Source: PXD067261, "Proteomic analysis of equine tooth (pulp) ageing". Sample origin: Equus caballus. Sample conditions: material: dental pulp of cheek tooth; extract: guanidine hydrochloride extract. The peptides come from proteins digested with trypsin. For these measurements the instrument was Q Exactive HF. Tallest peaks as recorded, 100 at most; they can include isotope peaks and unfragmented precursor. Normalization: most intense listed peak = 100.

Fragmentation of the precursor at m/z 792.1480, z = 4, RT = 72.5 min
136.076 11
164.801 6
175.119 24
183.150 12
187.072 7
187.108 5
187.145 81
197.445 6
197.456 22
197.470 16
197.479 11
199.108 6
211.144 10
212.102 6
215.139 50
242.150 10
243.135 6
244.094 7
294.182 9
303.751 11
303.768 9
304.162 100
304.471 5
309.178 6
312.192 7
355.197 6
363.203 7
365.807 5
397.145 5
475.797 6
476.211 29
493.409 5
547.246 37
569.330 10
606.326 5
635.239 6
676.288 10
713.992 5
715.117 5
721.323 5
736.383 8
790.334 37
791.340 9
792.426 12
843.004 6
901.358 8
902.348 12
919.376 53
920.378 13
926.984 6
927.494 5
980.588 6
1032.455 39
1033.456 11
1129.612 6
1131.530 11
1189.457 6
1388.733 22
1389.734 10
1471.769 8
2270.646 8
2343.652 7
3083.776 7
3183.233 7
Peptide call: TILQMSLDHHIVTPLTSM[Oxidation]VIENEAGDER
Reliability: high
Molecular formula: C134H221N37O47S2
Calculated monoisotopic mass: 3164.5482 Da
Error: +4.6 ppm
Share of listed intensity explained: 69%
Cleavages seen: 11 of 27
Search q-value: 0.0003
Protein match: Inter-alpha-trypsin inhibitor heavy chain 2 (ITIH2, F7DAF6)
Measured neutral mass: 3164.563 Da
Order not fixed by the main ion series: T1-I2, L3-V12, T13-M18, G25-D26
Peaks accounted for:
| m/z | ion |
|---|---|
| 175.119 | y1 |
| 304.162 | y2 |
| 476.211 | y4 |
| 547.246 | y5 |
| 676.288 | y6 |
| 790.334 | y7 |
| 919.376 | y8 |
| 1032.455 | y9 |
| 1131.530 | y10 |
| 215.139 | b2 |
| 1388.733 | b12 |
| 901.358 | y8-H2O |
| 902.348 | y8-NH3 |
| 1471.769 | b13-H2O |
| 187.145 | a2 |
| 183.150 | PL-CO internal |
| 199.108 | TP internal |
| 211.144 | PL internal |
| 242.150 | LQ internal |
| 243.135 | IE internal |
| 244.094 | EN internal |
| 294.182 | TPL-H2O internal |
| 312.192 | TPL internal |
| 791.340 | y7 13C |
| 920.378 | y8 13C |
| 1033.456 | y9 13C |
| 1389.734 | b12 13C |